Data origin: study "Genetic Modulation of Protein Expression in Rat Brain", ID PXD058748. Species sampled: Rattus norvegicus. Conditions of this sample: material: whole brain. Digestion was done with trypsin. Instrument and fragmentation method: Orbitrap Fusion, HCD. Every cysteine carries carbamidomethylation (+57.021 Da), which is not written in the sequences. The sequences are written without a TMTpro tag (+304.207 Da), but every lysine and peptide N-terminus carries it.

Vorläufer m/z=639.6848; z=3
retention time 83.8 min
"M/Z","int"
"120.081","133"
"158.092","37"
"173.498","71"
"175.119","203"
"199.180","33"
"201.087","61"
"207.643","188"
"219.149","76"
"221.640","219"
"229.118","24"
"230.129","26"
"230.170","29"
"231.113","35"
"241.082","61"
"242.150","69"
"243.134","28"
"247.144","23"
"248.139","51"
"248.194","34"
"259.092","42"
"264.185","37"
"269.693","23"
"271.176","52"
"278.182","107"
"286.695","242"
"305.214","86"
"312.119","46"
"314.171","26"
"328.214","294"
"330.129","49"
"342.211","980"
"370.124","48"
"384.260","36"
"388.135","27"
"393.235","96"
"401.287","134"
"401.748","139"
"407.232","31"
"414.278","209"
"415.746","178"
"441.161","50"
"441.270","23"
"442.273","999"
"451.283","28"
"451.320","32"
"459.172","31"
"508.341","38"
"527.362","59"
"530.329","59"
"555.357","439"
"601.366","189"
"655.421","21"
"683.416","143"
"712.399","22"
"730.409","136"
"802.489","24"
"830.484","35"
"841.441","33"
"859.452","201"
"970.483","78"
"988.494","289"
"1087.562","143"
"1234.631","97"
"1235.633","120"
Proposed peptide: HLQFVEEEAELLR (confidence 0.99)
Modifications: only the fixed ones | Chemical formula: C80[13C]7H138N20[15N]2O26 | Mass error: -0.1 ppm | Cleavages seen: 11 of 12
Ions assigned: 442.27 [b_1]; 342.21 [b_3^2]; 555.36 [b_2]; 988.49 [y_8]; 221.64 [b_1^2]; 414.28 [a_1]; 175.12 [y_1]; 859.45 [y_7]; 601.37 [y_5]; 415.75 [b_4^2]; 1087.56 [y_9]; 683.42 [b_3]; 730.41 [y_6]; 401.29 [y_3]; 120.08 [immonium F]; 1235.63 [y_10 iso1]; 278.18 [b_2^2]; 1234.63 [y_10]; 305.21 [tag ion]; 970.48 [y_8-H2O]; 219.15 [int(FV-CO)]; 242.15 [int(LQ)]; 201.09 [int(EA)]; 241.08 [int(EE-H2O)]; 527.36 [a_2]; 530.33 [y_4]; 271.18 [y_2-NH3]; 330.13 [int(EEA)]; 370.12 [int(EEE-H2O)]; 312.12 [int(EEA-H2O)]; 259.09 [int(EE)]; 158.09 [y_1-NH3]; 384.26 [y_3-NH3]; 830.48 [b_4]; 841.44 [y_7-H2O]; 407.23 [b_4-NH3^2]; 459.17 [int(EEEA)]; 243.13 [int(EL)]; 388.14 [int(EEE)]; 314.17 [int(AEL)]; 229.12 [int(VE)]; 802.49 [a_4]; 247.14 [int(FV)]; 712.40 [y_6-H2O]; 655.42 [a_3]